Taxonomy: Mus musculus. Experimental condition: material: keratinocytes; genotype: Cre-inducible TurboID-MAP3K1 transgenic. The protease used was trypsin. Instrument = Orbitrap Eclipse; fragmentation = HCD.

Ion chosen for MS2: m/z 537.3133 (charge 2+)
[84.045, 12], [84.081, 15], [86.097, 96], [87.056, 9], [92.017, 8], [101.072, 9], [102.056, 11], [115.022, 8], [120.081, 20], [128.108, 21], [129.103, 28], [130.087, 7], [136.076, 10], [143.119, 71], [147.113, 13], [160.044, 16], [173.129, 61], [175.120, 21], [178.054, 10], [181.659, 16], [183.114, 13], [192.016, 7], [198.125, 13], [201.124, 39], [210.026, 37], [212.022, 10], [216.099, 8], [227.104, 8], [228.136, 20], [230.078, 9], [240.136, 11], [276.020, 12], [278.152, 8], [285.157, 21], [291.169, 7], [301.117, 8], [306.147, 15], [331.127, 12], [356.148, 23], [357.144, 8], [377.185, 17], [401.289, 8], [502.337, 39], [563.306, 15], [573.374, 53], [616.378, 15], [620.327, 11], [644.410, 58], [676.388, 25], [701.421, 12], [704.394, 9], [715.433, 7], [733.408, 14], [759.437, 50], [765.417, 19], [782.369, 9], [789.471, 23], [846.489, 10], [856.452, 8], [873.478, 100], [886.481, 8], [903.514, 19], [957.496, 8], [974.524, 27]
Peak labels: [(147.113, "y1"), (563.306, "y5"), (676.388, "y6"), (789.471, "y7"), (903.514, "y8"), (285.157, "b2"), (129.103, "y1-H2O"), (130.087, "y1-NH3"), (886.481, "y8-NH3"), (143.119, "a1"), (84.081, "imm. K-NH3"), (86.097, "imm. L/I"), (87.056, "imm. N")]
Candidate peptides:
* (+57.02)-LNILDTLSK, tentative, 40%
Measured neutral mass: 1072.612 Da